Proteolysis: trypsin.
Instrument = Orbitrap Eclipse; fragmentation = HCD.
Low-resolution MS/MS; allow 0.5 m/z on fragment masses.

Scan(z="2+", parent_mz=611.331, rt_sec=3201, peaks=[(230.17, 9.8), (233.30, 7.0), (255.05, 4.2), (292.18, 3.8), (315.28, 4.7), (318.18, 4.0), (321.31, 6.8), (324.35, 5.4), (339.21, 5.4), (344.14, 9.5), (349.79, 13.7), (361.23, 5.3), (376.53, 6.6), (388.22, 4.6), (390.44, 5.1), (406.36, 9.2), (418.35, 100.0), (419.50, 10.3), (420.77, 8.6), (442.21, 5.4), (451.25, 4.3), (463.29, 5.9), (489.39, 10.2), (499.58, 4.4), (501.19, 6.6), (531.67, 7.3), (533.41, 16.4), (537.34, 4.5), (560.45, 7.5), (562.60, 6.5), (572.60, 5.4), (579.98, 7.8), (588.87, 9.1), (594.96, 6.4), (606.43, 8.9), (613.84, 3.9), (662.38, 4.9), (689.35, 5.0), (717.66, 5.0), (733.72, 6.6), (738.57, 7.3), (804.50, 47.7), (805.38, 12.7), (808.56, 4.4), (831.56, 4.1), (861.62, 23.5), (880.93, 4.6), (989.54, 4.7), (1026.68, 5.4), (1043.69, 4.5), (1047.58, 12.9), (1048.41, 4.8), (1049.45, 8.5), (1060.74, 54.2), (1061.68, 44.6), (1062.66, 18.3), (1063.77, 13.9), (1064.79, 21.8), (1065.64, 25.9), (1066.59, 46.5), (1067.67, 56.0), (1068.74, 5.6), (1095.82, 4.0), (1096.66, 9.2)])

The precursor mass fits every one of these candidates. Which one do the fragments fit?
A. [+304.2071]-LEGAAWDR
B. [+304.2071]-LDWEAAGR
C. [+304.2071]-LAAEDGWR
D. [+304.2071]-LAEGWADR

C, that is, [+304.2071]-LAAEDGWR.

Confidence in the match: 99%
Fragment assignments: y3 or b1 (418.35); y7 or b5 (804.50); b6 (861.62); y4 (533.41); b7 (1047.58); b2 (489.39); b3 (560.45); y2 (361.23); a1 (390.44); y5 (662.38); b7 isotope (1048.41)